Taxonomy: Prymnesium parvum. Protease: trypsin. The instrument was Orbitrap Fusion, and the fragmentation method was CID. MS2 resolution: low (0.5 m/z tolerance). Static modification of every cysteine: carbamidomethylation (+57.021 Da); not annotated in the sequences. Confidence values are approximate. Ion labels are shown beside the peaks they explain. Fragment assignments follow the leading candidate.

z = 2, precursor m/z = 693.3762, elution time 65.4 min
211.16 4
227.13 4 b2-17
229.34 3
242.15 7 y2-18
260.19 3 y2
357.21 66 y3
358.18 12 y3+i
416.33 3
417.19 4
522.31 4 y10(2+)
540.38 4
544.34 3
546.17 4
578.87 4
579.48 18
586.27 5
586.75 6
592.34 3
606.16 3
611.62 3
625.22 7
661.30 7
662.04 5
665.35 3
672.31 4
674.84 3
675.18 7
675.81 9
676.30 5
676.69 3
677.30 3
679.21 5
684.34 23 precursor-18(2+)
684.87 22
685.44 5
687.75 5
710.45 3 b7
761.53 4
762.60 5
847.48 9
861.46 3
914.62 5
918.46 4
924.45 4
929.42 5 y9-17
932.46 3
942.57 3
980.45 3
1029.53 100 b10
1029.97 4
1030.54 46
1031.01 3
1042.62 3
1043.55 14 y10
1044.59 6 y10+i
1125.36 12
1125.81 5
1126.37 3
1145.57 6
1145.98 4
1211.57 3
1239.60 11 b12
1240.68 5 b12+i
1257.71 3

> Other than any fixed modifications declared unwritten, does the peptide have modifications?
Modifications to report: none.

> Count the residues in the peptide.
It has 13 residues.

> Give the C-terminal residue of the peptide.
Lysine [K].

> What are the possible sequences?
SRVPGNVGFDPLK
Reliability: 99%

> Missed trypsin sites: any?
Yes, 1: after R2.

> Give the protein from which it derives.
Light-harvesting complex protein (AB1Y20_000956, A0AB34K6U6), residues 151 to 163.

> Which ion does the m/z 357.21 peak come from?
m/z 357.21 is labelled y3, which refers to the last 3 residues (PLK), charge 1+.

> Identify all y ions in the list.
y2, y3 and y10.